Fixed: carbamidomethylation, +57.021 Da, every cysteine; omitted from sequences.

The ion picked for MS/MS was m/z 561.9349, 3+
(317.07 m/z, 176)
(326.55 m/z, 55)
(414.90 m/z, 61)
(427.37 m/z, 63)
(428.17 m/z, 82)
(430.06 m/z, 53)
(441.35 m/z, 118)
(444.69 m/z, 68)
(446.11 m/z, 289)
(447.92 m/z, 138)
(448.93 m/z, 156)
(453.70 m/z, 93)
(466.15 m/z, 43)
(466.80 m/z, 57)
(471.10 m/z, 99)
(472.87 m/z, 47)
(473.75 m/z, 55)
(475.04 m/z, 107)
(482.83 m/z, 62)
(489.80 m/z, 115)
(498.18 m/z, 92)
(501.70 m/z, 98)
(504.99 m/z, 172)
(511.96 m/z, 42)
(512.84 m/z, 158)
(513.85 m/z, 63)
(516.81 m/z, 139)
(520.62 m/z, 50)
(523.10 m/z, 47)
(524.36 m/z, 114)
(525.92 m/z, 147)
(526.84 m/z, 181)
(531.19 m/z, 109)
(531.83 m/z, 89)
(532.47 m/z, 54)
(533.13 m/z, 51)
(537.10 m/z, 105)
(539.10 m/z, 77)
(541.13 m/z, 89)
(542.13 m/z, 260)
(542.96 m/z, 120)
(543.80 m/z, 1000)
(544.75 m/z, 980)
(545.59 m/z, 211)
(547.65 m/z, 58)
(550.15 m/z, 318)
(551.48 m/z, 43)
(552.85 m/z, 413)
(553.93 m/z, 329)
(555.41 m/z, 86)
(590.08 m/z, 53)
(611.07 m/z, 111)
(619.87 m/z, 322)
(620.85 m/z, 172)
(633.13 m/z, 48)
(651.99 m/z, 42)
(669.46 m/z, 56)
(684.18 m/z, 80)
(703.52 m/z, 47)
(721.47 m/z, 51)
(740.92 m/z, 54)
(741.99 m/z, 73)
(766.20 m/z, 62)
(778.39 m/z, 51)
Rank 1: KHLGTDGGDDELEAAR
Probability correct: 0.90
Modified residues: none
Formula: C68H110N22O28
Calculated mass: 1682.7860 Da
Precursor error: -1.9 ppm
Matched intensity: 12%
Identified fragments: y3 +AAR at 317.07, y4 +E at 446.11, y10^2 at 516.81, y15^2 at 778.39, b9^2 at 441.35, b12^2 +DEL at 619.87

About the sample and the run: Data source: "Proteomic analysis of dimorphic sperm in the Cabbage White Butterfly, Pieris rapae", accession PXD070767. Sample organism: Pieris rapae rapae. Sperm from ejaculatory duct separated by panning in PBS with protease inhibitor, pelleted; tryptic peptides on 50 cm PepMap C18, 240 min gradient, Orbitrap Fusion Lumos DDA positive mode, CID MS2; label-free quantification in Proteome Discoverer 2.4. Sample details: health: wild-caught adult male. The digestion used trypsin. For these measurements the instrument was Orbitrap Fusion Lumos and fragmentation was done by CID. Low-resolution MS/MS; allow 0.5 m/z on fragment masses.